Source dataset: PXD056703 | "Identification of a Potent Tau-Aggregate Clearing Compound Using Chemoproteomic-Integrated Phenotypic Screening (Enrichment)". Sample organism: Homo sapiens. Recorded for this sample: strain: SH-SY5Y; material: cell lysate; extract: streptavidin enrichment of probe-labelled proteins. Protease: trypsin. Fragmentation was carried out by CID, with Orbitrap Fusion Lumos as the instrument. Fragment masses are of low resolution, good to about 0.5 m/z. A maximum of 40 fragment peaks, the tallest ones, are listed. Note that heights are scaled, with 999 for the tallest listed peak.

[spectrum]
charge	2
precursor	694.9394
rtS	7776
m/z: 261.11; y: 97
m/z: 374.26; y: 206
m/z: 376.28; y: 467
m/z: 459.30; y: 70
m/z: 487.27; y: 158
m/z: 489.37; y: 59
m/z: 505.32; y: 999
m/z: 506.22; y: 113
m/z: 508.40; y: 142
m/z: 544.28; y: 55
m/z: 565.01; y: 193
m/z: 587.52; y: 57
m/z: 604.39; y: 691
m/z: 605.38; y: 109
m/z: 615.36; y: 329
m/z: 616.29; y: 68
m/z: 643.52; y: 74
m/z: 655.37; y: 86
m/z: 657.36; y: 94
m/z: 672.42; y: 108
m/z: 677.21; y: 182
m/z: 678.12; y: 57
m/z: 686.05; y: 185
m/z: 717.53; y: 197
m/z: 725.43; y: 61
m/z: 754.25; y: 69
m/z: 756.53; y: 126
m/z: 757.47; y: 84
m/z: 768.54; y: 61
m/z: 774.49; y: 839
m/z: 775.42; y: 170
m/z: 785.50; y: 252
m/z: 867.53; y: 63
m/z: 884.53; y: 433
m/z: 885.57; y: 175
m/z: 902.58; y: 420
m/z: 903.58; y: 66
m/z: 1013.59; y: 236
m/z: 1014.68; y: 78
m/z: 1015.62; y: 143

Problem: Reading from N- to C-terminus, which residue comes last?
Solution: Lysine (K).

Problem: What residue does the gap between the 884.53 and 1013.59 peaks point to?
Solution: Peak-to-peak difference 129.06; matches glutamate (E), residue mass 129.04.

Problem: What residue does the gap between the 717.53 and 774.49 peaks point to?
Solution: The separation is 56.96, consistent with glycine (G) at residue mass 57.02.

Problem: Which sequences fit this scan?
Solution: FLLLQGLVEK[TMT6plex] (0.99)

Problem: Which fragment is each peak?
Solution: 261.11 b2, 374.26 b3, 376.28 y1, 459.30 a4, 487.27 b4 or y2-H2O, 505.32 y2, 506.22 y2 isotope, 508.40 y7^2+, 565.01 y8^2+, 604.39 y3, 605.38 y3 isotope, 615.36 b5, 616.29 b5 isotope, 655.37 b6-NH3, 672.42 b6, 686.05 p-H2O^2+, 717.53 y4, 756.53 y5-H2O, 768.54 b7-NH3, 774.49 y5, 775.42 y5 isotope, 785.50 b7, 867.53 b8-NH3, 884.53 b8, 902.58 y6, 903.58 y6 isotope, 1013.59 b9, 1014.68 b9 isotope, 1015.62 y7